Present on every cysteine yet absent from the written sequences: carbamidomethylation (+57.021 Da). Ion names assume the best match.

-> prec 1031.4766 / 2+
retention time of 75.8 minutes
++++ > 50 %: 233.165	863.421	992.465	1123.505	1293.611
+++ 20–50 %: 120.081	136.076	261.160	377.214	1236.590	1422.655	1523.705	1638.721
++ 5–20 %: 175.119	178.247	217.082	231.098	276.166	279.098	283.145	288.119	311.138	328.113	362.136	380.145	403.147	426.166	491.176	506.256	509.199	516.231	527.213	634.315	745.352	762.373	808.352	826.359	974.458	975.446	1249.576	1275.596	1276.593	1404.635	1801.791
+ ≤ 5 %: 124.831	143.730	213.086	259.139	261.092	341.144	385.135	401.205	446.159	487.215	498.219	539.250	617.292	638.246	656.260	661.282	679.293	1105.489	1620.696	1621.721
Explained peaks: y1+ = 175.119 | y2+ = 276.166 | y3+ = 377.214 | y4+ = 506.256 | y5+ = 634.315 | y6+ = 762.373 | y7+ = 863.421 | y8+ = 992.465 | y9+ = 1123.505 | y10+ = 1236.590 | y11+ = 1293.611 | y12+ = 1422.655 | y13+ = 1523.705 | y14+ = 1638.721 | y15+ = 1801.791 | b2+ = 261.160 | b4+ = 539.250 | b7+ = 826.359 | y2-NH3+ = 259.139 | y5-NH3+ = 617.292 | y6-NH3+ = 745.352 | y8-H2O+ = 974.458 | y8-NH3+ = 975.446 | y9-H2O+ = 1105.489 | y11-H2O+ = 1275.596 | y11-NH3+ = 1276.593 | y12-H2O+ = 1404.635 | b7-H2O+ = 808.352 | a2+ = 233.165 | internal TE-H2O = 213.086 | internal DT = 217.082 | internal TE = 231.098 | internal ME = 261.092 | internal YD = 279.098 | internal FY-CO = 283.145 | internal TEG = 288.119 | internal FY = 311.138 | internal MET = 362.136 | internal YDT = 380.145 | internal TEGL = 401.205 | internal DTEG = 403.147 | internal FYD = 426.166 | internal ETQQ = 487.215 | internal FYDT = 527.213 | immonium F = 120.081 | immonium Y = 136.076
Top candidate: IFYDTEGLMETQQETTR [99%]
Modified residues: none
Molecular formula: C88H136N22O33S
Intensity explained: 90%
Backbone bonds with an ion: 15 of 16
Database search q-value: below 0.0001
Residues whose order the peaks leave open: I1-F2

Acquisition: The sample was obtained from Moorella thermoacetica ATCC 39073. Recorded for this sample: strain: ATCC 39073. The peptides come from proteins digested with trypsin. Spectra were acquired by HCD fragmentation; the instrument was Orbitrap Fusion Lumos.